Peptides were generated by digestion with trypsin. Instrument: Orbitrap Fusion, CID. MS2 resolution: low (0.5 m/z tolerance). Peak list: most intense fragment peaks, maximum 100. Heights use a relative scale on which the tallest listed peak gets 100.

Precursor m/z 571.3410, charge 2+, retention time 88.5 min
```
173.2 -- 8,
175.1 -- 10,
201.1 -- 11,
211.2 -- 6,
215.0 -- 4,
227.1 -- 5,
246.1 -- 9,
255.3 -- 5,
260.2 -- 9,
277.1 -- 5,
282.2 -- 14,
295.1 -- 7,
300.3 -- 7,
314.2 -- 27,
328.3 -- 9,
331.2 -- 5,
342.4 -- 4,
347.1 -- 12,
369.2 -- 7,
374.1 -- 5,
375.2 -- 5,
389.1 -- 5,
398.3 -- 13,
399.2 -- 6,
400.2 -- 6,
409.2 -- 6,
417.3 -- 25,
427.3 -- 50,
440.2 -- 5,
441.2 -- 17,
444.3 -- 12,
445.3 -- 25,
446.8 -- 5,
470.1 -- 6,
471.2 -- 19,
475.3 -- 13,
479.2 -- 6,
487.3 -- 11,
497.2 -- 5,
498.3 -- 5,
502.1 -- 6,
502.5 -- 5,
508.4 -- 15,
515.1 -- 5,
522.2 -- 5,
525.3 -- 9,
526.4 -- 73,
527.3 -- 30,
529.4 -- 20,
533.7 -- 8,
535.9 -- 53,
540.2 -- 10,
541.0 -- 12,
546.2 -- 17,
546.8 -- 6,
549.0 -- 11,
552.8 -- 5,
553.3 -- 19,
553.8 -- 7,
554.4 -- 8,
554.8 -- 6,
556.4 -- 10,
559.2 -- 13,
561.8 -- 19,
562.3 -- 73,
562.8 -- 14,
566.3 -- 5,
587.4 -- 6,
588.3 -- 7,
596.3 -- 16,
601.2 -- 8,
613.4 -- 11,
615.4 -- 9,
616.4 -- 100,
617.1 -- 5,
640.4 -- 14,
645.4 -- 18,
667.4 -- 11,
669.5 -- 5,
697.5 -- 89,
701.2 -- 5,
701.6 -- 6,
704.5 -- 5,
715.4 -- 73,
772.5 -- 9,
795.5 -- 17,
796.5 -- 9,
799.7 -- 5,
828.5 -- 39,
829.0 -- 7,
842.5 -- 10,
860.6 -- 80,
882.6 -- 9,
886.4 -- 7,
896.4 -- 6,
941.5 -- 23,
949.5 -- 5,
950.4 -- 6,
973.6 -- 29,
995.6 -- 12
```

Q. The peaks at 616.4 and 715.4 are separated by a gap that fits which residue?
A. Here the gap is 99.0, a match for valine (V) with its residue mass of 99.1.

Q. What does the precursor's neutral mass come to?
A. 1140.667 Da; that is (m/z − 1.00728) times 2.

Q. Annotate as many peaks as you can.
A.
260.2,y2
375.2,y3
529.4,y5
616.4,y6
715.4,y7
828.5,y8
941.5,y9
471.2,y9++
201.1,b2
314.2,b3
427.3,b4
526.4,b5
613.4,b6
882.6,b9
995.6,b10
409.2,b4-H2O
508.4,b5-H2O
173.2,a2
498.3,a5
562.3,precursor-H2O++
527.3,b5 13C

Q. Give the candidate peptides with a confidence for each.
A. SLLLVSPGDLK
Assignment confidence: 0.99

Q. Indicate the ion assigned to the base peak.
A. The ion at m/z 616.4 is y6, corresponding to the last 6 residues (SPGDLK), charge 1+.

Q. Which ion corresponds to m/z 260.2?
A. m/z 260.2 is labelled y2, which refers to the last 2 residues (LK), charge 1+.

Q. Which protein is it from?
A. Protein kinase domain-containing protein (AB1Y20_017642, A0AB34JM73), residues 645 to 655.